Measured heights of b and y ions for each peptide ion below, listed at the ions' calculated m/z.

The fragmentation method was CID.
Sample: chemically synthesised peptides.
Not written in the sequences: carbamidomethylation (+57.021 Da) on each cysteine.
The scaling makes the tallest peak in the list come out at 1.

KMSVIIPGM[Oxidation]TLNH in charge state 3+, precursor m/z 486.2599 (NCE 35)
156.077 [0.02] "y1"
174.091 [0.01] "b3++"
192.106 [0.01] "y3++"
260.143 [0.01] "b2"
270.120 [0.01] "y2"
280.167 [0.01] "b5++"
316.147 [0.01] "y5++"
336.709 [0.07] "b6++"
344.658 [0.01] "y6++"
347.175 [0.01] "b3"
383.204 [0.01] "y3"
385.236 [0.02] "b7++"
393.184 [1.00] "y7++"
413.746 [0.01] "b8++"
449.726 [0.09] "y8++"
484.251 [0.01] "y4"
506.268 [0.01] "y9++"
537.788 [0.01] "b10++"
559.327 [0.22] "b5"
594.330 [0.01] "b11++"
599.318 [0.01] "y11++"
631.287 [0.01] "y5"
651.351 [0.01] "b12++"
664.839 [0.02] "y12++"
672.411 [0.47] "b6"
688.308 [0.01] "y6"
769.464 [0.01] "b7"
785.361 [0.20] "y7"
826.486 [0.01] "b8"
898.445 [0.01] "y8"
973.521 [0.01] "b9"
1011.529 [0.01] "y9"
1074.569 [0.01] "b10"
1187.653 [0.01] "b11"

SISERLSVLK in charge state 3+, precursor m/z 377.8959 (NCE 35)
147.113 [0.01] "y1"
180.136 [0.01] "y3++"
201.123 [0.09] "b2"
260.197 [0.01] "y2"
280.194 [0.01] "y5++"
287.153 [0.01] "b5++"
288.155 [0.01] "b3"
343.695 [0.01] "b6++"
359.265 [0.03] "y3"
417.198 [0.01] "b4"
422.766 [0.01] "y7++"
436.745 [0.01] "b8++"
446.297 [0.01] "y4"
466.282 [1.00] "y8++"
493.287 [0.01] "b9++"
522.824 [0.01] "y9++"
559.381 [0.01] "y5"
573.299 [0.01] "b5"
686.383 [0.01] "b6"
715.482 [0.01] "y6"
773.415 [0.01] "b7"
872.484 [0.01] "b8"

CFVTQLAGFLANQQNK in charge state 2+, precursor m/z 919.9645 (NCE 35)
261.156 [0.01] "y2"
308.106 [0.05] "b2"
389.214 [0.05] "y3"
407.175 [0.15] "b3"
508.222 [0.05] "b4"
510.267 [0.01] "y9++"
517.273 [0.08] "y4"
602.328 [0.01] "y11++"
631.316 [0.44] "y5"
636.281 [0.10] "b5"
666.357 [0.01] "y12++"
702.353 [0.55] "y6"
749.365 [0.18] "b6"
766.415 [0.02] "y14++"
815.437 [0.54] "y7"
820.402 [0.29] "b7"
839.949 [0.01] "y15++"
877.424 [0.12] "b8"
962.505 [0.23] "y8"
1019.527 [1.00] "y9"
1024.492 [0.31] "b9"
1090.564 [0.62] "y10"
1137.576 [0.33] "b10"
1203.648 [0.29] "y11"
1208.613 [0.28] "b11"
1322.656 [0.07] "b12"
1331.707 [0.10] "y12"
1432.754 [0.21] "y13"
1450.715 [0.07] "b13"
1531.823 [0.05] "y14"
1578.773 [0.05] "b14"
1692.816 [0.04] "b15"

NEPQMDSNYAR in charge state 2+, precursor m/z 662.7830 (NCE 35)
244.093 [0.03] "b2"
246.156 [0.01] "y2"
341.146 [0.01] "b3"
363.164 [0.01] "y6++"
409.219 [0.01] "y3"
469.204 [0.01] "b4"
492.714 [0.01] "y8++"
523.262 [0.01] "y4"
541.240 [1.00] "y9++"
600.245 [0.02] "b5"
605.761 [0.01] "y10++"
610.294 [0.03] "y5"
715.272 [0.01] "b6"
725.321 [0.04] "y6"
802.304 [0.01] "b7"
856.362 [0.03] "y7"
916.346 [0.01] "b8"
984.420 [0.01] "y8"
1079.410 [0.01] "b9"
1081.473 [0.18] "y9"
1150.447 [0.01] "b10"

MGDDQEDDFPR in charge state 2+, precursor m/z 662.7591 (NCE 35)
189.069 [0.01] "b2"
272.172 [0.43] "y2"
304.096 [0.10] "b3"
325.151 [0.01] "y5++"
419.123 [1.00] "b4"
419.240 [1.00] "y3"
511.215 [0.04] "y8++"
534.267 [0.37] "y4"
547.182 [0.23] "b5"
568.728 [0.06] "y9++"
597.239 [0.14] "y10++"
649.294 [0.58] "y5"
676.224 [0.06] "b6"
778.337 [0.69] "y6"
791.251 [0.21] "b7"
906.278 [0.98] "b8"
906.395 [0.98] "y7"
1021.422 [0.26] "y8"
1053.347 [0.28] "b9"
1136.449 [0.17] "y9"
1150.399 [0.03] "b10"
1193.471 [0.24] "y10"

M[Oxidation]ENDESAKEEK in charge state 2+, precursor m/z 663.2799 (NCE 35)
276.155 [0.72] "y2"
277.085 [0.12] "b2"
346.185 [0.15] "y6++"
391.128 [0.20] "b3"
405.198 [0.31] "y3"
410.706 [0.13] "y7++"
461.185 [0.30] "b8++"
468.219 [0.18] "y8++"
506.155 [0.37] "b4"
525.241 [0.88] "y9++"
525.706 [0.88] "b9++"
589.762 [0.44] "y10++"
590.227 [1.00] "b10++"
604.330 [0.60] "y5"
635.198 [0.96] "b5"
691.362 [0.17] "y6"
722.230 [0.16] "b6"
820.405 [0.29] "y7"
921.362 [0.44] "b8"
935.432 [0.22] "y8"
1049.475 [0.30] "y9"
1050.404 [0.56] "b9"
1178.517 [0.50] "y10"
1179.447 [0.62] "b10"